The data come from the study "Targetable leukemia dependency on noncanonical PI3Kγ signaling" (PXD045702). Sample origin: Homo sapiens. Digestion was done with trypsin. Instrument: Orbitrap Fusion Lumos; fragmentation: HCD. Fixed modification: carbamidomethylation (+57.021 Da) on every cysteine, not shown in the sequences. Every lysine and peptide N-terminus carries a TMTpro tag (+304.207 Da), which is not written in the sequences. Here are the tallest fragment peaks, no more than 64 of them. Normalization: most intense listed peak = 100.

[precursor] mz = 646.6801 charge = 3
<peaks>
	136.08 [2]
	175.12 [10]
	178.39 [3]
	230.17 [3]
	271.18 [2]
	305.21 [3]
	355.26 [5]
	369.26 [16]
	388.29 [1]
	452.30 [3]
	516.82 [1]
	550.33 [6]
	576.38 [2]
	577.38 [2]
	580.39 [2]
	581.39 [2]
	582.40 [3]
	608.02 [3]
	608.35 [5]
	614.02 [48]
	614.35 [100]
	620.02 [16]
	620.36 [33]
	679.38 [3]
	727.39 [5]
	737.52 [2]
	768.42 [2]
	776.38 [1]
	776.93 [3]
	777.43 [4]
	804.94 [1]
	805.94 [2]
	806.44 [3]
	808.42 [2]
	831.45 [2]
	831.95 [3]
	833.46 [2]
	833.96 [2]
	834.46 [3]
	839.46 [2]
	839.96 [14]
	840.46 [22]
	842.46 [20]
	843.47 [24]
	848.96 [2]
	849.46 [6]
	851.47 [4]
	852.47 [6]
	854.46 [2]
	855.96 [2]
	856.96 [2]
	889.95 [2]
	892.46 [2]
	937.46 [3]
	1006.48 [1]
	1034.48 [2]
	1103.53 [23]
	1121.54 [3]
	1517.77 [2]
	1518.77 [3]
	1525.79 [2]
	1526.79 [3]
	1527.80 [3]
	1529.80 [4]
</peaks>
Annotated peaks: immonium Y 136.08 | y1 175.12 | y2-NH3 271.18 | tag ion 305.21 | b1^2 369.26 | b3-H3PO4^2 452.30 | b4-H3PO4^2 516.82 | y4 550.33 | prec-H3PO4^3 614.02 | prec-H3PO4^3+i 614.35 | y5 679.38 | b7-H3PO4^2 727.39 | b1 737.52 | b7^2 776.38 | b8-H3PO4^2 776.93 | b8-H3PO4^2+i 777.43 | y6 808.42 | y7 937.46 | y8-H3PO4 1006.48 | y9-H3PO4 1103.53
Candidate: KPS(+79.97)EEEYVIR
Match probability: 99%
Other contenders: none found
PTMs: phosphorylation on S3
Formula: C71[13C]14H139N16[15N]4O28P
Theoretical neutral mass: 1937.0156 Da
Matched intensity: 50%
Protein match: Rho guanine nucleotide exchange factor 6 (ARHGEF6, Q15052)
Residues: 638-647
Order not fixed by the main ion series: P2-S3, V8-I9